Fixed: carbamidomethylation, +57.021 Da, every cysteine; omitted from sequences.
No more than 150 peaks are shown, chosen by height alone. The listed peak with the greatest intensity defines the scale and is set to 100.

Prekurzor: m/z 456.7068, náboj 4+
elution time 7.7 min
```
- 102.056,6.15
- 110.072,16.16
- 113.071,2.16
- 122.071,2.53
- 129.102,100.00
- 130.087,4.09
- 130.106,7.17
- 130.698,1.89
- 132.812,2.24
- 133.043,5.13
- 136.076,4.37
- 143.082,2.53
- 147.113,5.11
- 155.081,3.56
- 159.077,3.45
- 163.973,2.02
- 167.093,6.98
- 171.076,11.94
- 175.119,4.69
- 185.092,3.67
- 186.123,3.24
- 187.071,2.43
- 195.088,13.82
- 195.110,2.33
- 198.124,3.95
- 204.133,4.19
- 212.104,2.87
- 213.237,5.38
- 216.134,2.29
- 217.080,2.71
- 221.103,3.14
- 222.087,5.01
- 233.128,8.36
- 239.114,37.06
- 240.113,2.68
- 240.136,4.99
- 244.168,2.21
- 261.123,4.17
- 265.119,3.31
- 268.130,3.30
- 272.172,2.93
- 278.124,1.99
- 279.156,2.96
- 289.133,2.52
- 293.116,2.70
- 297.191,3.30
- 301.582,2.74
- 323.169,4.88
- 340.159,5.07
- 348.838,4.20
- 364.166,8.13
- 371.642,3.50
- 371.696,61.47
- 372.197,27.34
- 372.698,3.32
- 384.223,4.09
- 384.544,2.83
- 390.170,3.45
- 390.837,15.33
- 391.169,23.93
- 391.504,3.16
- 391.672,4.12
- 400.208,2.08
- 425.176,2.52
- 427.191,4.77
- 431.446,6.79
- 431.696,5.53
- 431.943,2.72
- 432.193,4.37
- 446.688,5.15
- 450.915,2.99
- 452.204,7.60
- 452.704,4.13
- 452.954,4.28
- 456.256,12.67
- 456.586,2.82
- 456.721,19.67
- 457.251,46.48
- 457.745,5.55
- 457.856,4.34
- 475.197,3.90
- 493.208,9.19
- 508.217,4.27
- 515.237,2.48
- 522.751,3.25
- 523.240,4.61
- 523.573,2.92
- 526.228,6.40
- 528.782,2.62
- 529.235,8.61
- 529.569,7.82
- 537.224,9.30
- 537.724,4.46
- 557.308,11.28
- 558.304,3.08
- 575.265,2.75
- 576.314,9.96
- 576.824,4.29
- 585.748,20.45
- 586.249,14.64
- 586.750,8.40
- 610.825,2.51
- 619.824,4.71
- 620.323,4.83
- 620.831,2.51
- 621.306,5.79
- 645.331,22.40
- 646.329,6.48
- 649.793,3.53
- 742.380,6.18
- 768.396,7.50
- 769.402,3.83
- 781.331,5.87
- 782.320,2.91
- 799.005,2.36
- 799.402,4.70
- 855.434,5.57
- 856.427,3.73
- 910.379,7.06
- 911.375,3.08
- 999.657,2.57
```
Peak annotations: Imm-E at 102.056, Imm-H at 110.072, y1-H2O at 129.102, y1-NH3 at 130.087, y1-H2O M+1 at 130.106, Imm-C(cam) at 133.043, Imm-Y at 136.076, y1 at 147.113, y2-H2O at 186.123, y2 at 204.133, b2-H2O at 221.103, b2 at 239.114, b3 at 340.159, y3 at 364.166, y9^3 at 390.837, y6^2 at 391.169, y6^2 M+1 at 391.672, internal HTGE at 425.176, y14^4 at 431.446, y14^4 M+1 at 431.696, y14^4 M+2 at 431.943, y14^4 M+3 at 432.193, y7-H2O^2 at 446.688, parent-H2O^4 at 452.204, y4-H2O at 475.197, y4 at 493.208, b5-H2O at 508.217, b5 at 526.228, y13^3 at 529.235, y13^3 M+1 at 529.569, y8^2 at 537.224, y8^2 M+1 at 537.724, y9^2 at 585.748, y9^2 M+1 at 586.249, y9^2 M+2 at 586.750, y5 at 621.306, y10^2 at 649.793, y6 at 781.331, y7 at 910.379, y7 M+1 at 911.375
Candidate sequences:
1. THTGEKPYECKECGK | near certain
Mods: only the fixed ones
Formula: C75H118N22O27S2
Error: +0.2 ppm
Intensity explained: 45%
Bonds covered: 13 of 14
Measured neutral mass: 1822.798 Da

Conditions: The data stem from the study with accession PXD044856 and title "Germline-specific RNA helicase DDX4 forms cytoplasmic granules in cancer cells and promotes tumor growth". organism=Homo sapiens. The sample: treatment: control IgG immunoprecipitation; extract: immunoprecipitate. Digestion was done with trypsin. Data were collected with HCD fragmentation on LTQ Orbitrap Elite.